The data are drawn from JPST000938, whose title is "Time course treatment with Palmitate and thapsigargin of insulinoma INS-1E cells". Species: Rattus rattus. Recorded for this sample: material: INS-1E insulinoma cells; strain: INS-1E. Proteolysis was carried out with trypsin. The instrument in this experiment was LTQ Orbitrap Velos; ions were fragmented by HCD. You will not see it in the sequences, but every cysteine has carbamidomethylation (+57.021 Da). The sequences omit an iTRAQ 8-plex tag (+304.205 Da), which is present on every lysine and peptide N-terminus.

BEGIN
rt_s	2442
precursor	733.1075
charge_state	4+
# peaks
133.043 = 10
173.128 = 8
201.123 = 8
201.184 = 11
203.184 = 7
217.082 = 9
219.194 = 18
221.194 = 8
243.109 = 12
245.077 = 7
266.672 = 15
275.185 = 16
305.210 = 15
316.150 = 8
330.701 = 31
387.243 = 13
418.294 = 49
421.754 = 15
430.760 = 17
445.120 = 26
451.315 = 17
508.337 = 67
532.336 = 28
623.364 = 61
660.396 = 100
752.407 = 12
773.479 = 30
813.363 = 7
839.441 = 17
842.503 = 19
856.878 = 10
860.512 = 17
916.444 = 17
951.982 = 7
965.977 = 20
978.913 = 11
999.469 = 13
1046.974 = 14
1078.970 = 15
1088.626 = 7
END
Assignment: INQISLDESGEHM(+15.99)GVCSEDGK
Estimated probability: 0.99
Mods: oxidation on M13
Elemental formula: C106[13C]14H197N33[15N]2O45S2
Precursor error: -1.6 ppm
Explained intensity: 77%
Backbone bonds with an ion: 16 of 20
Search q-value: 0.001
Neutral mass: 2928.401 Da
Explained peaks: 451.32 -> y1, 508.34 -> y2, 623.36 -> y3, 752.41 -> y4, 839.44 -> y5, 999.47 -> y6, 813.36 -> y12++, 856.88 -> y13++, 978.91 -> y15++, 1078.97 -> y17++, 418.29 -> b1, 532.34 -> b2, 660.40 -> b3, 773.48 -> b4, 860.51 -> b5, 1088.63 -> b7, 916.44 -> b14++, 965.98 -> b15++, 1046.97 -> y17-CH4SO++, 842.50 -> b5-H2O, 173.13 -> internal-IS-CO, 201.12 -> internal-IS, 217.08 -> internal-ES, 243.11 -> internal-NQ, 245.08 -> internal-DE, 316.15 -> internal-SLD, 133.04 -> C(cam) immonium, 305.21 -> tag ion